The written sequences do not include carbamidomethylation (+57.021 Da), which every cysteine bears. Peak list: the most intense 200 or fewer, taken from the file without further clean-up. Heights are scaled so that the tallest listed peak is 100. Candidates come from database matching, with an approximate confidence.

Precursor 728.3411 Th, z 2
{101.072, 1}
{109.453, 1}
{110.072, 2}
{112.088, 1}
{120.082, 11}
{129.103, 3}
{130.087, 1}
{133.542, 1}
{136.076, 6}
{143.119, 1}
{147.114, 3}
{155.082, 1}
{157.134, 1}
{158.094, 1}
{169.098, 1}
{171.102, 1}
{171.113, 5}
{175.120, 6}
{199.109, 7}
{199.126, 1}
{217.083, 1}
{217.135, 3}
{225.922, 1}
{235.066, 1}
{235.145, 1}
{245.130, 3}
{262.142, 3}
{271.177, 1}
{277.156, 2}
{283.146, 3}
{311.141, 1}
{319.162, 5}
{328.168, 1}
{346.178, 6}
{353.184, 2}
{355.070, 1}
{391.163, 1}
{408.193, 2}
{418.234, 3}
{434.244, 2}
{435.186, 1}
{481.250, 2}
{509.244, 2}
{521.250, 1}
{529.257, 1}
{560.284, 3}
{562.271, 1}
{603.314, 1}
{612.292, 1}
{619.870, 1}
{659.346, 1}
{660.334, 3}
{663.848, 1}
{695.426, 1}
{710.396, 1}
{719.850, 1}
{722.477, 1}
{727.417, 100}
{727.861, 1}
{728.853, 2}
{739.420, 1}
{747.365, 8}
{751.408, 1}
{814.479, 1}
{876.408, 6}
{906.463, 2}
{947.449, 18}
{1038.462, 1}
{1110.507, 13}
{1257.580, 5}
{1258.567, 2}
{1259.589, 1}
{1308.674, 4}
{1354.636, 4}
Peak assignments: y1 +K 147.114 | y2 +D 262.142 | y3 +G 319.162 | y4 +V 418.234 | y6 +GQ 603.314 | y7 +G 660.334 | y8 +S 747.365 | y9 +E 876.408 | y10 +A 947.449 | y11 +Y 1110.507 | y12 +F 1257.580 | y13 +P 1354.636 | b2 +TP 199.109 | b3 +F 346.178 | b4 +Y 509.244 | b10 1038.462 | y1-H2O 129.103 | y1-NH3 130.087 | y5-NH3 529.257 | b3-H2O 328.168 | b5-H2O 562.271 | a2 171.113 | a4 481.250 | internal ES 217.083 | internal PF-CO 217.135 | internal PF 245.130 | internal FY-CO 283.146 | internal FY 311.141 | internal PFY 408.193 | immonium Q 101.072 | immonium F 120.082 | immonium Y 136.076
Proposed sequence: TPFYAESGGQVGDK
Certainty: firm
Alternative assignments: none close
Modifications: none
Mass error: -0.1 ppm
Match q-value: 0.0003
Protein: Alanine--tRNA ligase (alaS, A0A7H8UDQ4)
Position in protein: 496-509
Organism: Enterobacter cloacae
Neutral mass: 1454.668 Da
Residues the ladder does not order: G9-Q10

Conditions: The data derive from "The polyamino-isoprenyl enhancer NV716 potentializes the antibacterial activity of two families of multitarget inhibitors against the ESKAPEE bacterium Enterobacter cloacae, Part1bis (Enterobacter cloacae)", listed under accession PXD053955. The sample under study is from Enterobacter cloacae. Sample conditions: strain: ATCC 23355; material: cell lysate; extract: streptavidin enrichment of click-labelled proteins. Proteins were cut into peptides with trypsin. The peptides were measured on Q Exactive Plus. The peak lists were processed by MaxQuant, which moves fragments of known charge to their 1+ m/z.